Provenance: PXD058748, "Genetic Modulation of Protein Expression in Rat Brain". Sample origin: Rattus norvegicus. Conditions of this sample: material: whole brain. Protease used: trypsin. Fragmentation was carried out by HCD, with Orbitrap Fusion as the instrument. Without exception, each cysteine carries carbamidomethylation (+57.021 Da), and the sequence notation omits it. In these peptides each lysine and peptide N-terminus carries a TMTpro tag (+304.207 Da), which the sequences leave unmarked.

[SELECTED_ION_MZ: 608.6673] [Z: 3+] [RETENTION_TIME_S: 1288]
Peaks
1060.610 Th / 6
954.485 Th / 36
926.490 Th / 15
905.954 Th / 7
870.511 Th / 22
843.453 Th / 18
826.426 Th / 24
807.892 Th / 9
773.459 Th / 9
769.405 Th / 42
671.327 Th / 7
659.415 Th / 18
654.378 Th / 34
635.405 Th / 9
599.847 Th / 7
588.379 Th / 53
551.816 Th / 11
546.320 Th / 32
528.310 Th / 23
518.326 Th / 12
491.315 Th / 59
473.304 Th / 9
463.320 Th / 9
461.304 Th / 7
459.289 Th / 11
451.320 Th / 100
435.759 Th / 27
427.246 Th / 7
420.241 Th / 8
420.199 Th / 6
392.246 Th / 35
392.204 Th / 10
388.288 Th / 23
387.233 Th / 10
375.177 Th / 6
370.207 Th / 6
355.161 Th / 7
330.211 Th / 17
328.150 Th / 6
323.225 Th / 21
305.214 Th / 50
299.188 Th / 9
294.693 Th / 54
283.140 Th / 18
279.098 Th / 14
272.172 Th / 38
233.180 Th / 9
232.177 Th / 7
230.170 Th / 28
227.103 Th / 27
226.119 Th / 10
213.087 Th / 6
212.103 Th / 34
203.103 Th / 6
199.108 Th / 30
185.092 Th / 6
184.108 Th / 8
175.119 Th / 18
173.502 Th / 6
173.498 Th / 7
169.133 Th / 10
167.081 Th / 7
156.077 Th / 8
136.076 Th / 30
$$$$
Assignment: SVYDGQPNAHK (0.99)
PTMs: only the fixed ones; Molecular formula: C68[13C]14H128N18[15N]4O24; Precursor error: -1.2 ppm; Matched intensity: 61%; Species: Rattus norvegicus; Neutral mass: 1822.980 Da
Interpreted peaks:
- 136.08: imm Y
- 184.11: internal PN-CO
- 212.10: internal PN
- 226.12: internal QP
- 279.10: internal YD
- 283.14: internal GQP
- 294.69: y2 2+
- 305.21: tag ion
- 330.21: y3 2+
- 387.23: y4 2+
- 392.25: b1
- 420.20: internal PNAH
- 427.25: y5-NH3 2+
- 435.76: y5 2+
- 451.32: y1
- 463.32: a2
- 473.30: b2-H2O
- 491.32: b2
- 588.38: y2
- 654.38: b3
- 659.42: y3
- 769.41: b4
- 773.46: y4
- 826.43: b5
- 870.51: y5
- 926.49: a6
- 954.49: b6